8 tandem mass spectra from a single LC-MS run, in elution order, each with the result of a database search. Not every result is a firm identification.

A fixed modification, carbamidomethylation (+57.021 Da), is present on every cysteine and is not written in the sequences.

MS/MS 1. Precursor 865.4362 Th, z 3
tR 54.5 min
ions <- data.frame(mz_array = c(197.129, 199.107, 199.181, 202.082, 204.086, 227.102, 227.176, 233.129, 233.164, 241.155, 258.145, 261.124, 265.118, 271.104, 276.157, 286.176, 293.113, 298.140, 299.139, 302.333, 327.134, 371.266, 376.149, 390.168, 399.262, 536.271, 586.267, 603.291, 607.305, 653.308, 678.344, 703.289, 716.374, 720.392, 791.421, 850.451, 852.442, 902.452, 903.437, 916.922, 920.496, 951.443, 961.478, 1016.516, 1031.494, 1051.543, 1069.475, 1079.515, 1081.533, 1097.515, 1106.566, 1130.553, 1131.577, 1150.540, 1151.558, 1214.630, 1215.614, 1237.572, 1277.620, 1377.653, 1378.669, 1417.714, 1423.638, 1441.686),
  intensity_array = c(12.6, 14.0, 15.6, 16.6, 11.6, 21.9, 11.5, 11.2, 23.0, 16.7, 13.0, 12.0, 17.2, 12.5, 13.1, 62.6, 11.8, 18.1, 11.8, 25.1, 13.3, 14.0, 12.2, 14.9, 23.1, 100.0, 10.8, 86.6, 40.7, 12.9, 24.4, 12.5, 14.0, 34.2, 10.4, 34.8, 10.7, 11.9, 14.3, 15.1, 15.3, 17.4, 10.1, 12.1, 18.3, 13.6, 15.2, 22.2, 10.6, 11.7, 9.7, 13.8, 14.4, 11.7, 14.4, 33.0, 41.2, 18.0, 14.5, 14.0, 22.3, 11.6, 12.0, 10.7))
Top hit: TALIIAAMHEYPEACSILAPYEK with an M+3 precursor
Confidence in the match: fairly confident
Protein: Protein 21.1 (QR46_2439, A0A132NU20)
Peak annotations:
ion	m/z
y4	536.271
b3	286.176
y5	607.305
y6	720.392
b11	1214.630
b4	399.262
y18-H2O^2	1031.494
PEA internal	298.140
y8	920.496
EYP internal	390.168
y10	1151.558
a4	371.266
y12	1377.653
b10	1051.543
y2	276.157
y2-H2O	258.145

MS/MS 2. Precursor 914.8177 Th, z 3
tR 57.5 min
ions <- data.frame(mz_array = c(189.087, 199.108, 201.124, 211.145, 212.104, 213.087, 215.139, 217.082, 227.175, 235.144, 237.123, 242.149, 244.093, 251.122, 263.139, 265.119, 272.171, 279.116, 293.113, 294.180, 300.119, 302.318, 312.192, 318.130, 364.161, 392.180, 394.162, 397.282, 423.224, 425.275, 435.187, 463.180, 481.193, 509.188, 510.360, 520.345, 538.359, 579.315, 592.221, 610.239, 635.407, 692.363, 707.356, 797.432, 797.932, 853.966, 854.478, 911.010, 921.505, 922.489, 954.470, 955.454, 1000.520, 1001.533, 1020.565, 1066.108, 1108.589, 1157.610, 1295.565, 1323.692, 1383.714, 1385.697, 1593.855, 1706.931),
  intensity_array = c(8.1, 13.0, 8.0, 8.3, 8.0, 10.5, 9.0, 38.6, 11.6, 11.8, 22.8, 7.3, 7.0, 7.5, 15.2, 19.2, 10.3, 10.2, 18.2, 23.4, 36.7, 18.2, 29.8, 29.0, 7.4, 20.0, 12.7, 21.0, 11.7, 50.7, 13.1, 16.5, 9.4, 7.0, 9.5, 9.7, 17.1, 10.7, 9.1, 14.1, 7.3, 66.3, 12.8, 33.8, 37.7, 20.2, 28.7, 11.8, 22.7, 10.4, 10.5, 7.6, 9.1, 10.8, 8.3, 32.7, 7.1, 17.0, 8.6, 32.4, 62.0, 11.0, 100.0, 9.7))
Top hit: TDTYEPTLLLPIPEHVTLTHFFR with an M+2 precursor
Confidence in the match: confident
Protein: 5'-AMP-activated protein kinase/ beta-1 subunit (QR46_0746, A0A132NYQ6)
Peak annotations:
ion	m/z
y13	1593.855
y11^2	692.363
y11	1383.714
PTLL internal	425.275
b2	217.082
y13^2 iso1	797.932
b3-H2O	300.119
y13^2	797.432
y18^2	1066.108
PTL internal	312.192
b3	318.130
PTL-H2O internal	294.180
TY-CO internal	237.123
y7	921.505
y14^2	853.966
TY internal	265.119
YE internal	293.113
PTLLL internal	538.359
y9	1157.610
b4-H2O	463.180
b5	610.239
PT internal	199.108
y5	707.356
TYE internal	394.162
LL internal	227.175
y9^2	579.315
y14	1706.931
b4	481.193
b5-H2O	592.221
TL internal	215.139
LP internal	211.145
y8	1020.565
a2	189.087
VT internal	201.124
PEH internal	364.161
DTYE internal	509.188

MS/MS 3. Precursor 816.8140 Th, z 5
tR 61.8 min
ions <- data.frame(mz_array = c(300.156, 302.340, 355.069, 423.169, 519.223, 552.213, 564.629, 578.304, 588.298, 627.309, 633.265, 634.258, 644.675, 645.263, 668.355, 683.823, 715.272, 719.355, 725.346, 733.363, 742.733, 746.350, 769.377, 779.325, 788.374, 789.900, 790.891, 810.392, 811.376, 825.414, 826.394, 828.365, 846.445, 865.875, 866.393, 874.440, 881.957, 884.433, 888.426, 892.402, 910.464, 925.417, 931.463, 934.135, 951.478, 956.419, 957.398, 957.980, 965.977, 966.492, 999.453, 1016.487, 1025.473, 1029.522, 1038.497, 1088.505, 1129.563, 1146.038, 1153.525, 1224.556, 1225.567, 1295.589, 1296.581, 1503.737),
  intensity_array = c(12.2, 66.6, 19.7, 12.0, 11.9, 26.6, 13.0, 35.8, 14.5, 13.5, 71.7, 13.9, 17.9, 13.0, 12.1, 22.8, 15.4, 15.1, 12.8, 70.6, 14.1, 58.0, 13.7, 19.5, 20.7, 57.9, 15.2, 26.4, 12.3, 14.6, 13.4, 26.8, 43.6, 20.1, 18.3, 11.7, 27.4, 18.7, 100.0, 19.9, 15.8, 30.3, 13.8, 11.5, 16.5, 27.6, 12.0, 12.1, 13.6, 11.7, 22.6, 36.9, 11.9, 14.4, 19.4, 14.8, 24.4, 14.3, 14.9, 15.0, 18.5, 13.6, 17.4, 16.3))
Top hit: CVYEYIQKPNAVILAVSAANADLATSDALQAAINCDPK with an M+2 precursor
Confidence in the match: fairly confident
Peak annotations:
ion	m/z
y8	888.426
y5	633.265
b12^2	733.363
y6	746.350
b13^2	789.900
b14^2	846.445
y9	1016.487
b7	956.419
b15^2	881.957
b6	828.365
b4	552.213
y10	1129.563
b11^2	683.823
y9-NH3	999.453
b10 iso1	1296.581
y14	1503.737
b5	715.272
b10	1295.589
ADL internal	300.156
b3	423.169
y4	519.223
b17-NH3^2	966.492

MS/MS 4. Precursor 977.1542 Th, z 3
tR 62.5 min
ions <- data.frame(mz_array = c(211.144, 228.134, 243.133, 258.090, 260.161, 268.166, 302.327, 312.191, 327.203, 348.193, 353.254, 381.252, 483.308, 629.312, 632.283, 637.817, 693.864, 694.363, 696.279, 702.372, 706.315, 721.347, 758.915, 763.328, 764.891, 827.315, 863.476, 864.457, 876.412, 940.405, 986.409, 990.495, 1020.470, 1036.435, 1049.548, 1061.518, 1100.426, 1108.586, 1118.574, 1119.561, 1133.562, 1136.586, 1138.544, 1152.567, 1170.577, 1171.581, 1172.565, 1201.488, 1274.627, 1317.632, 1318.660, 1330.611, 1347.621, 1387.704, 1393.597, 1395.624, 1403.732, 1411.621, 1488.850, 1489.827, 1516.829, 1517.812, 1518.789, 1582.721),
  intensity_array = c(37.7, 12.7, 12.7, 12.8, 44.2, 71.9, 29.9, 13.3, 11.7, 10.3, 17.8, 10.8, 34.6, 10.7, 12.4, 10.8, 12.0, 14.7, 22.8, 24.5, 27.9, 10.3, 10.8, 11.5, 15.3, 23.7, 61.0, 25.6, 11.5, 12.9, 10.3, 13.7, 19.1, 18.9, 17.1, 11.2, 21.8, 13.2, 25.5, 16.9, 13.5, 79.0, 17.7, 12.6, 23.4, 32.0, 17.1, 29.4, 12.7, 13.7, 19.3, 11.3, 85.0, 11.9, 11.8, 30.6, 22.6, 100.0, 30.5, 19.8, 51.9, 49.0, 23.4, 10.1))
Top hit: NLVRPPADWSPIGLPLTCLMNM[+15.9949]EMR with an M+2 precursor
Confidence in the match: tentative
Not ruled out: NLVRPPADWSPIGLPLTCLMNMEM[+15.9949]R with an M+2 precursor [tentative]
Peak annotations under the best match:
ion	m/z
y11	1411.621
y11-CH4SO	1347.621
b10	1136.586
PIG internal	268.166
b8	863.476
b14	1516.829
PI internal	211.144
b4	483.308
y9	1201.488
y11^2	706.315
b10-H2O	1118.574
b13^2	702.372
y6	827.315
y5	696.279
b13	1403.732
y8	1100.426
y8-CH4SO	1036.435
b9	1049.548
b10-NH3	1119.561
b13-NH3^2 iso1	694.363
PLT internal	312.191
a10	1108.586
y7	940.405
b2	228.134
y5-CH4SO	632.283
b13-NH3^2	693.864
y11-H2O	1393.597
b3	327.203
y7-CH4SO	876.412
b14^2	758.915
PIGL internal	381.252

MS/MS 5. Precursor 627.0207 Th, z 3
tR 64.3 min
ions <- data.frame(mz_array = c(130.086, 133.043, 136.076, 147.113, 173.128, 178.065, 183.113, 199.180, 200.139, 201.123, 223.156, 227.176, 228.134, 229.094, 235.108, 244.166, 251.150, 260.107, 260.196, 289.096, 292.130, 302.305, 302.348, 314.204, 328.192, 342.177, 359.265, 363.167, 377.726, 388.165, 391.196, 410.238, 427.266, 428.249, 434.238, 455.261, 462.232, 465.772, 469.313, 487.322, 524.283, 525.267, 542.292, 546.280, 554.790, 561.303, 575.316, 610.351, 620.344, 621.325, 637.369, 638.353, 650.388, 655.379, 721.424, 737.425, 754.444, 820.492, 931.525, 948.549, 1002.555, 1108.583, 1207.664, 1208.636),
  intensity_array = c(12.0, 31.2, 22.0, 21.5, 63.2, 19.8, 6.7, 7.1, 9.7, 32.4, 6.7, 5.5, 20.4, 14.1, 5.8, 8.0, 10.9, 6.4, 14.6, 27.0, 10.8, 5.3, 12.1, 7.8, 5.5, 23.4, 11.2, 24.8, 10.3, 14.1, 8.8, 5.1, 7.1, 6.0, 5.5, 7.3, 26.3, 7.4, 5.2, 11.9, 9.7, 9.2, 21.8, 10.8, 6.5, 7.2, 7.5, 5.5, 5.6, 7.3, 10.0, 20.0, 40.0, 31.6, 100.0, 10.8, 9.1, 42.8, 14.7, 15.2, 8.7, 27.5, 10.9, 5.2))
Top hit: SLLNNIVCQVAYQIIK with an M+3 precursor
Confidence in the match: confident
Protein: Kinase/ NEK / Serine/threonine protein kinase (QR46_4803, A0A132NME0)
Peak annotations:
ion	m/z
a2	173.128
b2	201.123
b6	655.379
imm(C(cam))	133.043
QVAY internal	462.232
AYQ internal	363.167
LNN internal	342.177
imm(Y)	136.076
b5	542.292
y1	147.113
b6-NH3	638.353
y2	260.196
VCQ internal	388.165
y1-NH3	130.086
b6-H2O	637.369
b5-H2O	524.283
b5-NH3	525.267
b7	754.444
b3	314.204
LLNN internal	455.261
b2-H2O	183.113
b4	428.249
precursor-NH3^3	620.344
b4-H2O	410.238

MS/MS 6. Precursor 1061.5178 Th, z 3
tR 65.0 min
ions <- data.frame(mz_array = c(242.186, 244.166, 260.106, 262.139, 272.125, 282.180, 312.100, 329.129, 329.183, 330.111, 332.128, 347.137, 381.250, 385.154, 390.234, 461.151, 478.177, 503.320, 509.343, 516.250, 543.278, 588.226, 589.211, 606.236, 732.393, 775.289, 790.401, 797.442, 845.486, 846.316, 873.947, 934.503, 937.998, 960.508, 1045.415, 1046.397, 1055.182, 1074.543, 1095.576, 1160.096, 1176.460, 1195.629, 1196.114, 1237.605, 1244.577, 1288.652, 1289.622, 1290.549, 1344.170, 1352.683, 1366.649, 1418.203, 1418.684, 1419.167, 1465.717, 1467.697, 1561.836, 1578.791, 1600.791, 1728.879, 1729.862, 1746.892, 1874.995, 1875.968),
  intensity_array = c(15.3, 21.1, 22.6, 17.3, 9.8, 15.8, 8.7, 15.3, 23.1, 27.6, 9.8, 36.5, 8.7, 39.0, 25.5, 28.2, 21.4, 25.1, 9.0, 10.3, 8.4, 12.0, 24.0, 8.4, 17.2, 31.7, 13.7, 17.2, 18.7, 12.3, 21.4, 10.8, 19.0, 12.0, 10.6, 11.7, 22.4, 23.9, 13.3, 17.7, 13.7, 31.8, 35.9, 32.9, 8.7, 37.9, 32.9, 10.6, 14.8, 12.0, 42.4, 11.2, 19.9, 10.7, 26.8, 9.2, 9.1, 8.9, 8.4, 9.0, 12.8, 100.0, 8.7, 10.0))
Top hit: QSMMQWAEAMLKPALVEYNDINDIKDK with an M+1 precursor
Confidence in the match: confident
Peak annotations:
ion	m/z
y15	1746.892
y11	1366.649
y22^2	1288.652
b3	347.137
y10	1237.605
y21^2	1195.629
b6-NH3	775.289
b4-NH3	461.151
b3-NH3	330.111
y12	1465.717
y3	390.234
y4	503.320
b5-NH3	589.211
y9	1074.543
MQ internal	260.106
precursor-H2O^3	1055.182
b4	478.177
y15^2	873.947
y16^2	937.998
y20^2	1160.096
y2	262.139
y6	732.393
PAL internal	282.180
LK internal	242.186
b3-H2O	329.129
y23-NH3^2	1344.170
b10-H2O	1176.460
y19^2	1095.576
y15-NH3	1729.862
b7-NH3	846.316
y23^2	1352.683
b5-H2O	588.226
y8	960.508
b9-NH3	1046.397
y24^2	1418.203
b9-H2O	1045.415
AEA internal	272.125
EAM internal	332.128
y15-H2O	1728.879
y13	1578.791
PALV internal	381.250
y16	1874.995
b5	606.236

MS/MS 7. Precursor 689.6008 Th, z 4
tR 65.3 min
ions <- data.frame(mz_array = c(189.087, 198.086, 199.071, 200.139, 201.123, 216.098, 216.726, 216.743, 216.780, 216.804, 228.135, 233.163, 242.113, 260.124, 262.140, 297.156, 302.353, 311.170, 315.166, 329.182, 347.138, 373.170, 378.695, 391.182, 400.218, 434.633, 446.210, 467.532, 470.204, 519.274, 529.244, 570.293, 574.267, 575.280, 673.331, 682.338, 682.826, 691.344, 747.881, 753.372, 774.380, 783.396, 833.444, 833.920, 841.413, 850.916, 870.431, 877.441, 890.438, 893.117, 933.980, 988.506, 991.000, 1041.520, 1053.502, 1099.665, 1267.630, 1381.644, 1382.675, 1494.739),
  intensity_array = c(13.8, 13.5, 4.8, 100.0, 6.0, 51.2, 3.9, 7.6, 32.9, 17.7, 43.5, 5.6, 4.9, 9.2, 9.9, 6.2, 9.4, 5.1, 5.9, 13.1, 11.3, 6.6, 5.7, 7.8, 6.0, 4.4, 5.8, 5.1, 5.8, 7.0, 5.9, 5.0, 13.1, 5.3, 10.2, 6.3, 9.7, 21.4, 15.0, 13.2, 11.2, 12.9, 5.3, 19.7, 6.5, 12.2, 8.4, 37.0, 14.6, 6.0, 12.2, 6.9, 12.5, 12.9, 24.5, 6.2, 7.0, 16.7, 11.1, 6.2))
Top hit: NISQMVTNLSTAINTIYHAYKEDK with an M+1 precursor
Confidence in the match: confident
Protein: Uncharacterized protein (QR46_2888, A0A132NSS6)
Peak annotations:
ion	m/z
a2	200.139
SQ internal	216.098
b2	228.135
y15^2	877.441
y8	1053.502
y11^2	691.344
y14^2	833.920
y12^2	747.881
y7	890.438
ST internal	189.087
SQ-H2O internal	198.086
y6	753.372
ISQ internal	329.182
b5	574.267
y18^2	1041.520
y13^2	783.396
y17^2	991.000
y16^2	933.980
SQM internal	347.138
b7	774.380
b6	673.331
y2	262.140
y11-NH3^2	682.826
STA internal	260.124
y3	391.182
y4	519.274
y10	1267.630
y3-H2O	373.170
y5	682.338
b3-H2O	297.156
y12	1494.739
IS internal	201.123
TAIN internal	400.218
b3	315.166
y9-NH3^2	575.280
ISQ-H2O internal	311.170
STA-H2O internal	242.113

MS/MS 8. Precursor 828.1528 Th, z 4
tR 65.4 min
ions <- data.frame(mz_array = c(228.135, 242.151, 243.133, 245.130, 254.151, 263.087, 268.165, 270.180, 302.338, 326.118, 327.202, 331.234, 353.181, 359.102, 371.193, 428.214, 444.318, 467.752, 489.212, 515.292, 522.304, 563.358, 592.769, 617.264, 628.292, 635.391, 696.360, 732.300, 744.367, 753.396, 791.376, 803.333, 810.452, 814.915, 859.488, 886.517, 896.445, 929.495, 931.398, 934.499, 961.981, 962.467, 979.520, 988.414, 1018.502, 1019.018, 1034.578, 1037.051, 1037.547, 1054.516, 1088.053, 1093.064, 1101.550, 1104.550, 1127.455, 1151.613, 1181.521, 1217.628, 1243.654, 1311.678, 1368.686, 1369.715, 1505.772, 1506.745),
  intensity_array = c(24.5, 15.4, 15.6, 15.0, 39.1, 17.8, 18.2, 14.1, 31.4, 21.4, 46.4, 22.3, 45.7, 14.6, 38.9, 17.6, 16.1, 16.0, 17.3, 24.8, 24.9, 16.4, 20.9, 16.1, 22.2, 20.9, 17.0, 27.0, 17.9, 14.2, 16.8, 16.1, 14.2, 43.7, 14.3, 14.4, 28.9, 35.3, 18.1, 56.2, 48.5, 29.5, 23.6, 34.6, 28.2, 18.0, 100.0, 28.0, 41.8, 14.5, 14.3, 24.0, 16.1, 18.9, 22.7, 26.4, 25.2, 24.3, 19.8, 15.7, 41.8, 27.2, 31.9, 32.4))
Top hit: QSCLQDAQGLTALMYAADQGHYEIAELLAK with an M+1 precursor
Confidence in the match: confident
Peak annotations:
ion	m/z
y17^2	961.981
y15^2	814.915
b9	988.414
y16^2	896.445
y18^2	1018.502
b6	732.300
y3	331.234
y11	1243.654
y20^2	1104.550
b8	931.398
LQDA internal	428.214
b4	489.212
b5	617.264
b7	803.333
y4	444.318
b3-NH3	359.102
y8	886.517

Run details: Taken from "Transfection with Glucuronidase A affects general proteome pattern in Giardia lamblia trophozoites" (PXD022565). Sample origin: Giardia duodenalis assemblage B. The study tests how stable transfection with a plasmid expressing a foreign gene (E. coli glucuronidase A, GusA, with a puromycin resistance marker) changes the whole proteome of Giardia lamblia WBC6 trophozoites. Untransfected and GusA-transfected trophozoites were compared by label-free shotgun proteomics with three biological replicates each and three repeat injections. Sample conditions: strain: WBC6; material: trophozoites; genotype: wild type (untransfected); medium: modified TYI-S-33. The protease used was trypsin. The fragmentation method was HCD, and the measurements were made on Q Exactive HF.